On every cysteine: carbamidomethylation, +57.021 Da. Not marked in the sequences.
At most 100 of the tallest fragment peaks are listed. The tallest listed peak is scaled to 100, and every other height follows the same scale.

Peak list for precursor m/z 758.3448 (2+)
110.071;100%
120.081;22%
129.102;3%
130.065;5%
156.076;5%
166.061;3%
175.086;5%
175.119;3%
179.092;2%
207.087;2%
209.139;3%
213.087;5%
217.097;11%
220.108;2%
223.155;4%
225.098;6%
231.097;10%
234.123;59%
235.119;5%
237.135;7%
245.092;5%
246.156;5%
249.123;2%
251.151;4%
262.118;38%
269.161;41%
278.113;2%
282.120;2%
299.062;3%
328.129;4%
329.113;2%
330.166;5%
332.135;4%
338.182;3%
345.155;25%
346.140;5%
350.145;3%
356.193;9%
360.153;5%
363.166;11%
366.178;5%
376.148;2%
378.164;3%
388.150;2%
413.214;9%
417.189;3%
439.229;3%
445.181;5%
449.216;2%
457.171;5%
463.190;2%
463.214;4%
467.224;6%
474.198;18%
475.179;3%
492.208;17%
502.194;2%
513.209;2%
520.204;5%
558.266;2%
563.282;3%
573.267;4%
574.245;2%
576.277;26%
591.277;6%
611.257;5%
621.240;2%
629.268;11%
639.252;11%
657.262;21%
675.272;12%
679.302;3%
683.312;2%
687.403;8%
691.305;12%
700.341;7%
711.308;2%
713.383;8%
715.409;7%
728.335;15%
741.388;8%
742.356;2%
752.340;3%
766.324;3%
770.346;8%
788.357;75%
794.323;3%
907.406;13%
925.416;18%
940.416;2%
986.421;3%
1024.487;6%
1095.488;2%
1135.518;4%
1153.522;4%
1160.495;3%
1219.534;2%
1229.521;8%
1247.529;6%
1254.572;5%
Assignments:
ion	m/z
y2	269.161
y3	356.193
y4	413.214
y5	576.277
y6	691.305
y7	788.357
y8	925.416
y8^2	463.214
y9	1024.487
y10	1153.522
y11	1254.572
b2	262.118
b3	363.166
b4	492.208
b5	591.277
b6	728.335
b8	940.416
b10	1160.495
b11	1247.529
y2-H2O	251.151
y3-H2O	338.182
y5-H2O	558.266
y7-H2O	770.346
y8-H2O	907.406
y10-H2O	1135.518
b2-NH3	245.092
b3-H2O	345.155
b3-NH3	346.140
b4-H2O	474.198
b4-NH3	475.179
b5-H2O	573.267
b5-NH3	574.245
b6-NH3	711.308
b11-H2O	1229.521
a2	234.123
a5	563.282
a6	700.341
a11	1219.534
internal SH-H2O	207.087
internal VH-CO	209.139
internal PD	213.087
internal SH	225.098
internal TE	231.097
internal HP	235.119
internal VH	237.135
internal FT	249.123
internal GSH	282.120
internal TEV	330.166
internal HPD	350.145
internal FTE-H2O	360.153
internal EVH	366.178
internal PDY	376.148
internal FTE	378.164
internal YGSH	445.181
internal VHPD	449.216
internal TEVH	467.224
internal HPDY	513.209
internal PDYGS	520.204
internal PDYGSH	657.262
immonium H	110.071
immonium F	120.081
Best hit: NFTEVHPDYGSHI
Confidence: secure
Alternative assignments: none
Formula: C68H94N18O22; Theoretical neutral mass: 1514.6790 Da; Error: -2.6 ppm; Intensity explained: 80%; From protein: Catalase (CAT, P04040); Protein's organism: Homo sapiens; Order taken from the database: N1-F2, H12-I13

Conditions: Taxon: Homo sapiens. Sample conditions: clinical group: histologically normal; time: adult; material: liver; extract: basic reversed-phase peptide fractionation; method: basic reversed-phase fractionation, LTQ Orbitrap Velos; fraction: 20. The spectra were recorded with HCD fragmentation.